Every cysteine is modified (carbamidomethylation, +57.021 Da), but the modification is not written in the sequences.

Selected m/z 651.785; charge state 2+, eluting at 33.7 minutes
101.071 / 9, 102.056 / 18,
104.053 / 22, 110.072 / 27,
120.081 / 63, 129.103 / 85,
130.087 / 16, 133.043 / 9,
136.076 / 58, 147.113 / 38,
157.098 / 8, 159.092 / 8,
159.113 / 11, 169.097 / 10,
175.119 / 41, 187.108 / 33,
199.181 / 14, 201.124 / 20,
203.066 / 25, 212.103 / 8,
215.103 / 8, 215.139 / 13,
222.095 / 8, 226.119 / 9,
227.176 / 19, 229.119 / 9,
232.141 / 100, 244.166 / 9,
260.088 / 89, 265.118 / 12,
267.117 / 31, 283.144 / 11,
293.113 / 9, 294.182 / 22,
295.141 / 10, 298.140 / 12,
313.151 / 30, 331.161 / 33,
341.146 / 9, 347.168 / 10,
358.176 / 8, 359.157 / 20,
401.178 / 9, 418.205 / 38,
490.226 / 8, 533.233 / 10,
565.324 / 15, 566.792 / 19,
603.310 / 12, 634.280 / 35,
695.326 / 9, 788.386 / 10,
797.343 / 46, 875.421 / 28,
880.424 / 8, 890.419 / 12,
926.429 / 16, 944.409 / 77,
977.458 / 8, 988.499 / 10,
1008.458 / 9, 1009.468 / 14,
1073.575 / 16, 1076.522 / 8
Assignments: 175.119: y1, 232.141: y2, 347.168: y3, 418.205: y4, 533.233: y5, 634.280: y6, 797.343: y7, 944.409: y8, 203.066: b2, 260.088: b3, 359.157: b4, 401.178: y4-NH3, 341.146: b4-H2O, 331.161: a4, 129.103: int. GV-CO, 157.098: int. GV, 265.118: int. YT, 120.081: imm(F), 136.076: imm(Y)
Putative peptide: SDGVFYTDAN[+0.9840]GR [very high, 99%]
Calculated mass: 1301.5524 Da
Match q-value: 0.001
Neutral mass: 1301.555 Da

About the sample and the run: Origin (species): Actinia fragacea. Experimental condition: extract: SDT buffer protein extract, trypsin digest. Proteins were proteolysed with trypsin. These are HCD spectra acquired on Q Exactive HF.